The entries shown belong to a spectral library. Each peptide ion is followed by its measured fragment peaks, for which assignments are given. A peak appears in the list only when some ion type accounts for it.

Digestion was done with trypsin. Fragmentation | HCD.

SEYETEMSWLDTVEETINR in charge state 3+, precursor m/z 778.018
• 173.129 (12) int(TV-CO)
• 175.119 (16) y1
• 183.114 (4) int(TV-H2O)
• 189.088 (18) a2
• 199.071 (5) b2-H2O
• 201.124 (9) int(TV)
• 213.087 (4) int(ET-H2O)
• 217.082 (30) b2
• 229.118 (10) int(LD)
• 231.098 (9) int(ET)
• 246.125 (6) int(SW-CO)
• 272.134 (7) y2-NH3
• 274.120 (11) int(SW)
• 289.163 (15) y2
• 293.114 (16) int(EY)
• 312.155 (4) int(LDT-H2O)
• 330.167 (4) int(LDT)
• 342.130 (11) int(ETE-H2O)
• 360.140 (5) int(ETE)
• 362.138 (7) b3-H2O
• 376.151 (4) int(YET-H2O)
• 380.146 (8) b3
• 394.161 (5) int(YET)
• 402.246 (11) y3
• 415.201 (4) int(WLD)
• 486.268 (5) y4-NH3
• 491.180 (4) b4-H2O
• 503.297 (27) y4
• 509.186 (8) b4
• 523.206 (8) int(EYET)
• 632.339 (38) y5
• 721.265 (8) b6-H2O
• 743.367 (11) y6-H2O
• 761.379 (100) y6
• 860.447 (27) y7
• 870.323 (7) b7
• 961.497 (24) y8
• 1058.515 (14) y9-H2O
• 1076.525 (52) y9
• 1125.417 (5) b9-H2O
• 1171.600 (7) y10-H2O
• 1189.611 (14) y10
ID confidence: very high

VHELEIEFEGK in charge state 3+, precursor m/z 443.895
• 102.056 (63) imm E
• 110.072 (31) imm H
• 120.081 (100) imm F
• 129.103 (35) y1-H2O
• 130.087 (13) y1-NH3
• 147.113 (21) y1
• 186.123 (11) y2-H2O
• 187.108 (6) y2-NH3
• 204.135 (66) y2
• 209.140 (4) a2
• 215.139 (14) int(EL-CO)
• 225.124 (5) int(EL-H2O)
• 237.135 (46) b2
• 243.134 (9) int(EL)
• 249.124 (14) int(EF-CO)
• 259.108 (7) int(EF-H2O)
• 267.109 (10) int(HE)
• 277.119 (8) int(EF)
• 315.167 (31) y3-H2O
• 333.176 (17) y3
• 362.182 (5) int(HEL-H2O)
• 366.178 (59) b3
• 380.193 (5) int(HEL)
• 479.262 (26) b4
• 480.247 (37) y4
• 509.236 (10) int(HELE)
• 580.309 (7) a5
• 591.279 (20) y5-H2O
• 608.305 (42) b5
• 609.295 (37) y5
• 721.389 (8) b6
• 722.377 (10) y6
ID confidence: very high